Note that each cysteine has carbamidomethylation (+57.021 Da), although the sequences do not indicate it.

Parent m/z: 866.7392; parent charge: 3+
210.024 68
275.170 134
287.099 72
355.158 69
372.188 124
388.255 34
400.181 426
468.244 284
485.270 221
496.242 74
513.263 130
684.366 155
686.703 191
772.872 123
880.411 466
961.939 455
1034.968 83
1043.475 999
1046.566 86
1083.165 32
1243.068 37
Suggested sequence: IGDNIYYSQGCSGHGVTYTHLAGK
Estimated probability: 0.45
Close rivals: LGDNIYYSQGCSGHGVTYTHLAGK (prob. 0.45)
I/L variants: identical fragment masses.
Measured neutral mass: 2597.196 Da
Fragment annotation under the best match: y3 +AGK 275.170; y4 +L 388.255; y10 1046.566; y15++ 772.872; y17++ +SQ 880.411; y18++ +Y 961.939; y19++ +Y 1043.475; y23++ 1243.068; b4 400.181; b5 +I 513.263; y19-NH3++ 1034.968; b5-NH3 496.242; a4 372.188; a5 485.270; int(GDN) 287.099

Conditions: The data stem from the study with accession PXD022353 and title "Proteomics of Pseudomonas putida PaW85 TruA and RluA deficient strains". The origin of the sample is Pseudomonas putida KT2440. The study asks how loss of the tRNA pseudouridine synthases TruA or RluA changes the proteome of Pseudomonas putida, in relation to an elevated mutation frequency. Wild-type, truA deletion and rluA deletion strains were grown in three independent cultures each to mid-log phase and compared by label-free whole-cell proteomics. Protease for the digest: trypsin. MS/MS acquired on LTQ Orbitrap XL.